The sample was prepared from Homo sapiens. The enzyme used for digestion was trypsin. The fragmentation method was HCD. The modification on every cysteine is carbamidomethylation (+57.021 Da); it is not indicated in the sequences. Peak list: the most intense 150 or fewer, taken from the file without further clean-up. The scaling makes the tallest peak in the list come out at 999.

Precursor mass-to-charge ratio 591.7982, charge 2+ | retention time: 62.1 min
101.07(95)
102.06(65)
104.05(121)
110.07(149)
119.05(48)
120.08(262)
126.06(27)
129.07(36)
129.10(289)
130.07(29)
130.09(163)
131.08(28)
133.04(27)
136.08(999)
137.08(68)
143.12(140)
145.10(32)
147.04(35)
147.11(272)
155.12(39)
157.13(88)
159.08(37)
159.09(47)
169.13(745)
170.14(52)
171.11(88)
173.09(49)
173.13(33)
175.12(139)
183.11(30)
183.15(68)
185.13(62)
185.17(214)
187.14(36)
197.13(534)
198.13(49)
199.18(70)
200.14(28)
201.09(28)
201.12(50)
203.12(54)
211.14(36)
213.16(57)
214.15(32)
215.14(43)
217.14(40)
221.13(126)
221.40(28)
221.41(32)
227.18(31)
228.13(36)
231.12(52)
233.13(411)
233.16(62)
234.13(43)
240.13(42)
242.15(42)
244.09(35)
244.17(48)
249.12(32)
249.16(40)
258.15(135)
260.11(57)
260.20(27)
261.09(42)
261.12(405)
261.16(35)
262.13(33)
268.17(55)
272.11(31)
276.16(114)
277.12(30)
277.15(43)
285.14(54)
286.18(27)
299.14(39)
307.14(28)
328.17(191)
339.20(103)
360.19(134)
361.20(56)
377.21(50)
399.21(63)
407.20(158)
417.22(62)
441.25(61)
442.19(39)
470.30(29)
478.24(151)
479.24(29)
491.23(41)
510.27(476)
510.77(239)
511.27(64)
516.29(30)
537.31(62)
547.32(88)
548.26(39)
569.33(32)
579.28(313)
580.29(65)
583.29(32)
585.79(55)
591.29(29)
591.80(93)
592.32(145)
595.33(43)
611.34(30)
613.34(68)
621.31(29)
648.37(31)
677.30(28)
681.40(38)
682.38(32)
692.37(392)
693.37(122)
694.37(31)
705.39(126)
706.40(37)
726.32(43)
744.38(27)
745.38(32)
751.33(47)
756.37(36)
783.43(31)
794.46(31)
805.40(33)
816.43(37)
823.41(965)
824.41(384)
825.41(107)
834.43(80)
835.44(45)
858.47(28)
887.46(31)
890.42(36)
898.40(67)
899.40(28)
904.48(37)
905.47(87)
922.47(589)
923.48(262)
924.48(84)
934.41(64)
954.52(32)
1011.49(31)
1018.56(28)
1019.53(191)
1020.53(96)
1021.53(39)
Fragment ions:
147.11,y1 +K
276.16,y2 +E
407.20,y3 +M
478.24,y4 +A
579.28,y5 +T
692.37,y6 +L
823.41,y7 +M
922.47,y8 +V
1019.53,y9 +P
510.27,y9++
261.12,b2 +YP
360.19,b3 +V
491.23,b4 +M
129.10,y1-H2O
130.09,y1-NH3
258.15,y2-H2O
805.40,y7-H2O
233.13,a2
583.29,p-NH3++
591.80,p++
145.10,internal TA-CO
169.13,internal PV-CO
173.09,internal TA
187.14,internal LT-CO
197.13,internal PV
203.12,internal VM-CO
215.14,internal LT
231.12,internal VM
261.09,internal ME
268.17,internal LTA-H2O
286.18,internal LTA
328.17,internal PVM
417.22,internal MLTA
441.25,internal PVML
613.34,internal PVMLTA
102.06,imm(E)
104.05,imm(M)
136.08,imm(Y)
137.08,imm(Y) M+1
170.14,internal PV-CO M+1
198.13,internal PV M+1
234.13,a2 M+1
262.13,b2 M+1
361.20,b3 M+1
479.24,y4 M+1
510.77,y9++ M+1
511.27,y9++ M+2
580.29,y5 M+1
693.37,y6 M+1
694.37,y6 M+2
824.41,y7 M+1
825.41,y7 M+2
923.48,y8 M+1
924.48,y8 M+2
1020.53,y9 M+1
1021.53,y9 M+2
Peptide call: YPVMLTAMEK, high
Chemical formula: C53H87N11O15S2
Explained intensity: 68%
Cleavages seen: 9 of 9
Stretches of unproven order: none